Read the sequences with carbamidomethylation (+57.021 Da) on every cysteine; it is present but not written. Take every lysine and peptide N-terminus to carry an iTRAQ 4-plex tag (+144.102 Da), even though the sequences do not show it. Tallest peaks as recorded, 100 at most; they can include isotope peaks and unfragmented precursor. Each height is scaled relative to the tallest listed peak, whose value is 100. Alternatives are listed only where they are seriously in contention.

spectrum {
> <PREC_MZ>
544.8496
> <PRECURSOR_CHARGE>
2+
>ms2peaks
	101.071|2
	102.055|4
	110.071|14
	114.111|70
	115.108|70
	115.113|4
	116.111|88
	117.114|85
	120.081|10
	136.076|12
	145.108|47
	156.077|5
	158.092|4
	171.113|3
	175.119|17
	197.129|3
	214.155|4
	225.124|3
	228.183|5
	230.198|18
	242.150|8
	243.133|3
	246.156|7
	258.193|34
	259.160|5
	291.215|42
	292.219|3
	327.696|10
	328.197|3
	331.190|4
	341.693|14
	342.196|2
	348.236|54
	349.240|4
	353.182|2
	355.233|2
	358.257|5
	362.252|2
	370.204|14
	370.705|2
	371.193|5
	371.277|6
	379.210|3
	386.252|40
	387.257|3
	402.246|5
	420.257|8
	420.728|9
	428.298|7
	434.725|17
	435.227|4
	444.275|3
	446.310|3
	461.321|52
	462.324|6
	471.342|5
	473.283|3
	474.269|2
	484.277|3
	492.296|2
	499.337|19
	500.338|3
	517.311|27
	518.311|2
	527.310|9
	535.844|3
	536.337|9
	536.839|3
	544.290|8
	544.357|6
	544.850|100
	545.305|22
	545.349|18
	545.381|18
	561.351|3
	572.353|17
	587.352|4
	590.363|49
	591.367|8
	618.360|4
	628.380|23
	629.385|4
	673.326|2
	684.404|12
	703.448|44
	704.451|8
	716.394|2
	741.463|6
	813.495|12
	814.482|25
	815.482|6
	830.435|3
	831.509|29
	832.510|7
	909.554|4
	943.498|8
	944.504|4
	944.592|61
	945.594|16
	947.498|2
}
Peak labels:
y1 +K 291.215
y2 +G 348.236
y3 +L 461.321
y4 +E 590.363
y5 +I 703.448
y6 +Q 831.509
b1 +L 258.193
b2 +Q 386.252
b3 +I 499.337
b4 +E 628.380
b5 +L 741.463
y4-H2O 572.353
y6-H2O 813.495
y6-NH3 814.482
a1 230.198
a2 358.257
a3 471.342
precursor-H2O^2 535.844
precursor-NH3^2 536.337
precursor^2 544.850
LG internal 171.113
QI-CO internal 214.155
IE-H2O internal 225.124
QI internal 242.150
IE internal 243.133
QIE-H2O internal 353.182
QIE internal 371.193
QIEL internal 484.277
Imm-Q 101.071
Imm-E 102.055
tag ion 145.108
tag reporter 114.111
tag reporter 115.108
tag reporter 115.113
tag reporter 116.111
tag reporter 117.114
y1 13C 292.219
y2 13C 349.240
b2 13C 387.257
y3 13C 462.324
b3 13C 500.338
precursor-NH3^2 13C 536.839
precursor^2 13C 545.349
y4 13C 591.367
b4 13C 629.385
y5 13C 704.451
y6-NH3 13C 815.482
y6 13C 832.510
Matches:
#1 LQIELGK, 50%
#2 LQIEIGK, 50%
I/L variants: identical fragment masses.

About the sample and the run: Sampled organism(s): Mus musculus. Proteolytic enzyme: trypsin. Measured on Q Exactive.